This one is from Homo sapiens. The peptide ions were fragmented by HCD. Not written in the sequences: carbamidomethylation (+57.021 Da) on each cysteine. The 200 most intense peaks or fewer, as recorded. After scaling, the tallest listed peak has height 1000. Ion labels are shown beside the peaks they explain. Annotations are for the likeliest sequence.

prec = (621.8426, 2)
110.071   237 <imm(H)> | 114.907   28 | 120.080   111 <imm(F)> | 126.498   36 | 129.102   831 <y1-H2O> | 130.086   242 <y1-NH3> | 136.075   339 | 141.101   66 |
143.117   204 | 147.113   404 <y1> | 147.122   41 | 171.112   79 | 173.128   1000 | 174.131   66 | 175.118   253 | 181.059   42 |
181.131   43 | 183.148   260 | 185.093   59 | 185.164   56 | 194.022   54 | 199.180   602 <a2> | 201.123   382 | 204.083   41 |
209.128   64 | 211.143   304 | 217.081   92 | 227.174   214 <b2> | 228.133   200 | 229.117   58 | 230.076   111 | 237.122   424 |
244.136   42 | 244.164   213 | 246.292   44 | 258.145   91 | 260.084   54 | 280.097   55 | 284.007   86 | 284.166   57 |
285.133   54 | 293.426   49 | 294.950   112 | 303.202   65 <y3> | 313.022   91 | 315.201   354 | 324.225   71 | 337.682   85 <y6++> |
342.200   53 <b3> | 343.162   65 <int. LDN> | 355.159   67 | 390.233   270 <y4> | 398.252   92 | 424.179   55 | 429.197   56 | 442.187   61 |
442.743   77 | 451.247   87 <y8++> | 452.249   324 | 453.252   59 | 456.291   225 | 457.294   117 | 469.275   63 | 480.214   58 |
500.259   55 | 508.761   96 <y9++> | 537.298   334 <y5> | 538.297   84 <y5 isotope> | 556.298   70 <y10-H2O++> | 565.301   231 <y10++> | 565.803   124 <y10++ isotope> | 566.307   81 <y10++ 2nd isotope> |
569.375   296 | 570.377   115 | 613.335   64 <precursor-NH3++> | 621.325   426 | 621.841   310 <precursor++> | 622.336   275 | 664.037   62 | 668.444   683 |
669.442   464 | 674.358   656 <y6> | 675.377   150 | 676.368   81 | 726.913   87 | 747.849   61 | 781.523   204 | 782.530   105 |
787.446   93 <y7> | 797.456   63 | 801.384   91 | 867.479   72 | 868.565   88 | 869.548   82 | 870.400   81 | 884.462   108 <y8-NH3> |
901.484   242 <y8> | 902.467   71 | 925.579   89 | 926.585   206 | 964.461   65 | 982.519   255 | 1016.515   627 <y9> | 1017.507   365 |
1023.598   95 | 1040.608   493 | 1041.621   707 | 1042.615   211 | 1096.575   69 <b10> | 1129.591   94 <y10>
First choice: LLDNIHFSGVK
Certainty: near certain, 99%
Modified residues: none
Share of listed intensity explained: 33%
Cleavages seen: 9 of 10
Protein match: Interleukin-1 receptor type 1 (IL1R1, P14778)
Location: 168-178
Species: Homo sapiens
Order not fixed by the main ion series: G9-V10